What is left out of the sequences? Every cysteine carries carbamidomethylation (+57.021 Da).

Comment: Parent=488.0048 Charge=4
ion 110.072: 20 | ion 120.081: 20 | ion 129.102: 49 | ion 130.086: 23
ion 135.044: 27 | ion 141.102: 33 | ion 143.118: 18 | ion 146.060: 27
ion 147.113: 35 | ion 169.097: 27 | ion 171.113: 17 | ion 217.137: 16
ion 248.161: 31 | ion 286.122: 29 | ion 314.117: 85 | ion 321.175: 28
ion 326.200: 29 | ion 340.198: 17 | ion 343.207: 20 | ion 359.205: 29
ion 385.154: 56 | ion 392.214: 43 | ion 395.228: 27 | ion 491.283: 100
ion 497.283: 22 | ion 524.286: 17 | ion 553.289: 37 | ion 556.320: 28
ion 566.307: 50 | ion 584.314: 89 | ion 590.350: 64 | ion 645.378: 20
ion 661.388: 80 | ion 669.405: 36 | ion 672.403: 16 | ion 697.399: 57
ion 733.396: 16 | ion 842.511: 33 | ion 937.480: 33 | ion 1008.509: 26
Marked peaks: 147.11 -> y1 +K | 248.16 -> y2 +T | 395.23 -> y3 +F | 645.38 -> y5 +HL | 937.48 -> y7 +YE | 1008.51 -> y8 +A | 553.29 -> y9 2+ +P | 343.21 -> b3 +SRV | 497.28 -> b5 +PG | 584.31 -> b6 +S | 697.40 -> b7 +I | 129.10 -> y1-H2O | 130.09 -> y1-NH3 | 491.28 -> y4-NH3 | 566.31 -> b6-H2O | 340.20 -> b7-H2O 2+ | 556.32 -> a6 | 669.41 -> a7 | 141.10 -> int(PA-CO) | 169.10 -> int(PA) | 110.07 -> immonium H | 120.08 -> immonium F
ID: SRVPGSIM(ox)PAYEHLFTK
Confidence in the match: 99%
Modified residues: oxidation on M8
Calculated mass: 1947.9877 Da
Intensity explained: 56%
Cleavages seen: 11 of 16
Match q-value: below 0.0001
From protein: Cb-type cytochrome C oxidase subunit II (fixO, A0AAI8QI36)
Location: 127-143
Species: Helicobacter cinaedi
Measured neutral mass: 1947.990 Da

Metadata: The sample was obtained from Helicobacter cinaedi CCUG 18818 = ATCC BAA-847. Peptides were produced with trypsin as the protease. The instrument in this experiment was Q Exactive HF.